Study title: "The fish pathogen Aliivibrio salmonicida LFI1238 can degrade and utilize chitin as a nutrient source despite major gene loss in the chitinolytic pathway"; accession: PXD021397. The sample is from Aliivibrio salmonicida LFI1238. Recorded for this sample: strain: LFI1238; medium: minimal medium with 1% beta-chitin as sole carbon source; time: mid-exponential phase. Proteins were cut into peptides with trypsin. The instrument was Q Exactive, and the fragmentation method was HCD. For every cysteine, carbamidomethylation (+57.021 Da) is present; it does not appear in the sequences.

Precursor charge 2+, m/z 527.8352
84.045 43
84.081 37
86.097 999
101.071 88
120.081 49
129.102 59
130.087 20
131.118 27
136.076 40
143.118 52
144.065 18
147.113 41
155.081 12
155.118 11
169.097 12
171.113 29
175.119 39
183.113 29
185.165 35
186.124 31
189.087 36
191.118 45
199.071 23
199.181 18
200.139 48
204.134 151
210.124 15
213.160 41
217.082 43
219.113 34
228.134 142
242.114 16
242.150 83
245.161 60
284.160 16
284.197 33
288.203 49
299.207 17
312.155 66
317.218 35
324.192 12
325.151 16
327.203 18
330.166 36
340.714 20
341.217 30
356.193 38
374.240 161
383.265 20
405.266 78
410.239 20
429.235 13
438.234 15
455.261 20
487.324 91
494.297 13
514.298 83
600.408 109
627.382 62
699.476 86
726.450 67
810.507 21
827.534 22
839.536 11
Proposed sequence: GGLQVIIGLGK [near certain, 99%]
Molecular formula: C48H87N13O13; Monoisotopic mass: 1053.6546 Da; Share of listed intensity explained: 70%; Bond coverage: 8 of 10; From protein: PTS system permease for N-acetylglucosamine and glucose (nagE, B6ERZ1); Precursor neutral mass: 1053.656 Da
Peaks accounted for: y1 = 147.11 | y2 = 204.13 | y3 = 317.22 | y4 = 374.24 | y5 = 487.32 | y6 = 600.41 | y7 = 699.48 | y8 = 827.53 | b3 = 228.13 | b4 = 356.19 | b5 = 455.26 | y1-H2O = 129.10 | y1-NH3 = 130.09 | y2-H2O = 186.12 | y3-H2O = 299.21 | y8-NH3 = 810.51 | b3-H2O = 210.12 | b5-NH3 = 438.23 | a3 = 200.14 | internal-GL-CO = 143.12 | internal-GL = 171.11 | internal-VI-CO = 185.17 | internal-VI = 213.16 | internal-LQ = 242.15 | internal-IIG = 284.20 | internal-LQV = 341.22 | internal-VIIG = 383.27 | imm. Q-NH3 = 84.05 | imm. K-NH3 = 84.08 | imm. L/I = 86.10 | imm. Q = 101.07
Another precursor seems to contribute: DTIVLPEIR/2 at m/z 528.31, with y1 = 175.12 | b2 = 217.08 | y2 = 288.20 | b3 = 330.17 | b4 = 429.24 | y4 = 514.30 | y5 = 627.38 | y6 = 726.45 | y7 = 839.54